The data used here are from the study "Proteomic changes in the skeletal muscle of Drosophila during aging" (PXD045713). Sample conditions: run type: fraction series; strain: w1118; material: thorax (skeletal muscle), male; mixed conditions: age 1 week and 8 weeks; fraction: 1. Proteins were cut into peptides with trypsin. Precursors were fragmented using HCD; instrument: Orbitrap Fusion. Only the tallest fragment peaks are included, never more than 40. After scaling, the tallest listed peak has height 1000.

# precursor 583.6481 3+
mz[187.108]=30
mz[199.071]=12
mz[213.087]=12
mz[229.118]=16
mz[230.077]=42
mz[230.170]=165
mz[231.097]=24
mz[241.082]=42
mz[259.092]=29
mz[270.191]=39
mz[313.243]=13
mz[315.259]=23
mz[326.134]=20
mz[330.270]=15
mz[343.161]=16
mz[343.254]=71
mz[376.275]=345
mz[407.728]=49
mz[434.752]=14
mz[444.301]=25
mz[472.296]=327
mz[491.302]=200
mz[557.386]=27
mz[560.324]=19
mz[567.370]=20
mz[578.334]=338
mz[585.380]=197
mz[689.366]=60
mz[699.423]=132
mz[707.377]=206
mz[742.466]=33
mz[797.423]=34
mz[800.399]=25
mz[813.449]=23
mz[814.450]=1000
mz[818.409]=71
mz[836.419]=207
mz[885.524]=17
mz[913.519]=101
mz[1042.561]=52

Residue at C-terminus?
Lysine, i.e. K.

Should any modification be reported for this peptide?
Yes, modified as follows: a TMT 6/10/11-plex tag on the N-terminus and a TMT 6/10/11-plex tag on K11.

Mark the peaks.
376.275 -> y1, 491.302 -> y2, 578.334 -> y3, 707.377 -> y4, 836.419 -> y5, 343.254 -> b1, 472.296 -> b2, 585.380 -> b3, 699.423 -> b4, 814.450 -> b5, 913.519 -> b6, 1042.561 -> b7, 560.324 -> y3-H2O, 689.366 -> y4-H2O, 818.409 -> y5-H2O, 567.370 -> b3-H2O, 797.423 -> b5-NH3, 315.259 -> a1, 444.301 -> a2, 557.386 -> a3, 885.524 -> a6, 229.118 -> int VE, 230.077 -> int ND, 231.097 -> int EE-CO, 241.082 -> int EE-H2O, 259.092 -> int EE, 343.161 -> int IND, 230.170 -> cleaved tag

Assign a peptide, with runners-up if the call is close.
[TMT6plex]-LEINDVEESDK[TMT6plex]
How sure: secure, 99%

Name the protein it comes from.
Bent, isoform F (bt, D1YSG0), residues 702 to 712 (other genes whose proteins hold it: 4).